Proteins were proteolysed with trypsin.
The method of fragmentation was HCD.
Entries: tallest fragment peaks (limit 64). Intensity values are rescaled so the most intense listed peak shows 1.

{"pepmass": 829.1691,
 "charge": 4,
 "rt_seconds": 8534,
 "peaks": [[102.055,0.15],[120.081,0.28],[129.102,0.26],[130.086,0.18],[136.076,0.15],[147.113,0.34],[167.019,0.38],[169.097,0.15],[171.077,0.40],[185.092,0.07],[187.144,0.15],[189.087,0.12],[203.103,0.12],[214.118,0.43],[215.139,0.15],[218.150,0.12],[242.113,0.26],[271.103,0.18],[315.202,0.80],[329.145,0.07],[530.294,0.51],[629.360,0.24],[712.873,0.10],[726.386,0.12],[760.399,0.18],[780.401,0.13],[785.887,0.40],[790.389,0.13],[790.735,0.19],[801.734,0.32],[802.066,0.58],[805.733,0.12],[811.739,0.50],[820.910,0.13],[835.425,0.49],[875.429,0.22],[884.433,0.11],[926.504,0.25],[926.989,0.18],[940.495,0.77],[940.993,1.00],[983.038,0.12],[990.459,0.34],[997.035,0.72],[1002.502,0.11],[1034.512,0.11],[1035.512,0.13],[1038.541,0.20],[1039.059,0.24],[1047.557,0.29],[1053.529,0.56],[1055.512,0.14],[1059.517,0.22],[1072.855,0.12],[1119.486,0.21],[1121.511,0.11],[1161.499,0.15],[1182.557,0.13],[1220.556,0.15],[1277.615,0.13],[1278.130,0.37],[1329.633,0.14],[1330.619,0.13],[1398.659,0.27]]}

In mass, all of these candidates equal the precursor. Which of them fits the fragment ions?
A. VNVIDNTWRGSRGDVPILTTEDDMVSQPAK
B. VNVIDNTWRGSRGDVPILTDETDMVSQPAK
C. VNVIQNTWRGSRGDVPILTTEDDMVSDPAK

Chosen: A (VNVIDNTWRGSRGDVPILTTEDDMVSQPAK).

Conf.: confident, 99%
Peak annotations: 102.055 [E immonium]; 129.102 [y1-H2O]; 130.086 [y1-NH3]; 147.113 [y1]; 169.097 [internal-PA]; 185.092 [internal-TT-H2O]; 187.144 [internal-LT-CO]; 203.103 [internal-TT]; 214.118 [b2]; 215.139 [internal-LT]; 218.150 [y2]; 315.202 [y3]; 530.294 [y5]; 629.360 [y6]; 760.399 [y7]; 785.887 [b14^2]; 835.425 [b15^2]; 875.429 [y8]; 940.495 [b17^2]; 940.993 [b17^2 13C]; 990.459 [y9]; 997.035 [b18^2]; 1038.541 [b19-H2O^2]; 1039.059 [b19-NH3^2]; 1047.557 [b19^2]; 1119.486 [y10]; 1220.556 [y11]; 1277.615 [b23^2]